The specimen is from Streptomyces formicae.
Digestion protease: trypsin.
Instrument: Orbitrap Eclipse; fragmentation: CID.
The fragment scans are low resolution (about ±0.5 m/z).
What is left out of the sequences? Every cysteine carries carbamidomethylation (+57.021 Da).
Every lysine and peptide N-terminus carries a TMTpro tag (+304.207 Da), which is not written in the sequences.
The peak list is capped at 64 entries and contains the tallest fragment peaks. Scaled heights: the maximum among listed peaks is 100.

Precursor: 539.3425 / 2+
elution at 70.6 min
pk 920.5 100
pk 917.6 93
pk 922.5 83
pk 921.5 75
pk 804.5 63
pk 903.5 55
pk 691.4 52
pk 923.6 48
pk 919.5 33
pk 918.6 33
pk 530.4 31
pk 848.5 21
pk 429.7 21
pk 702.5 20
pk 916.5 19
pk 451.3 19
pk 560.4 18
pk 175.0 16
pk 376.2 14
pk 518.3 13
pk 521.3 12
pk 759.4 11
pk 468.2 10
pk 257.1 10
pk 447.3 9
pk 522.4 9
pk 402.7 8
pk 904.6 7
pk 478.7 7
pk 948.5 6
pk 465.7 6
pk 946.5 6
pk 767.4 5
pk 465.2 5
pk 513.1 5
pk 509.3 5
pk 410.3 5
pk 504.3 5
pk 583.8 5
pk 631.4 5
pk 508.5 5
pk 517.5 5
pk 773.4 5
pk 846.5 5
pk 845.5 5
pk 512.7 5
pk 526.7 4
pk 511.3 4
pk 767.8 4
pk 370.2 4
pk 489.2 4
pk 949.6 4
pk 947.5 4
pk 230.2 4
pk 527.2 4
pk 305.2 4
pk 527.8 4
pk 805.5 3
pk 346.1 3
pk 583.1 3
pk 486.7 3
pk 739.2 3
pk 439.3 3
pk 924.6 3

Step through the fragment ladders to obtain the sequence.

Converting the precursor at m/z 539.3425 (2+) to neutral mass gives 1076.670 Da.

y ions read from the C-terminal end; the starting point is water plus a proton (19.018):
y1 175.0: +156.0 = R
y ion 518.3: +343.3 = unidentified residues
y ion 631.4: +113.1 = L/I
y ion 702.5: +71.1 = A
Last y ion to whole peptide (MH+): 375.2 = A with the terminal +304.21

b series, N-terminal end first, starting from the mass of a proton (1.007):
b1 376.2: +375.2 = A with the terminal +304.21
b2 447.3: +71.1 = A
b3 560.4: +113.1 = L/I
b4 691.4: +131.0 = M
b5 804.5: +113.1 = L/I
b6 903.5: +99.0 = V
End of the b ladder to MH+ - H2O: 156.2 = R

The peptide comes out as AALMIVR, calculated mass 1076.670 Da. The ladders do not distinguish L from I.

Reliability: 99%
Peak annotations: 175.0 is y1 | 518.3 is y4 | 631.4 is y5 | 702.5 is y6 | 376.2 is b1 | 447.3 is b2 | 560.4 is b3 | 691.4 is b4 | 804.5 is b5 | 903.5 is b6 | 257.1 is y2-17 | 370.2 is y3-17 | 530.4 is precursor-18^2 | 805.5 is b5 iso1 | 904.6 is b6 iso1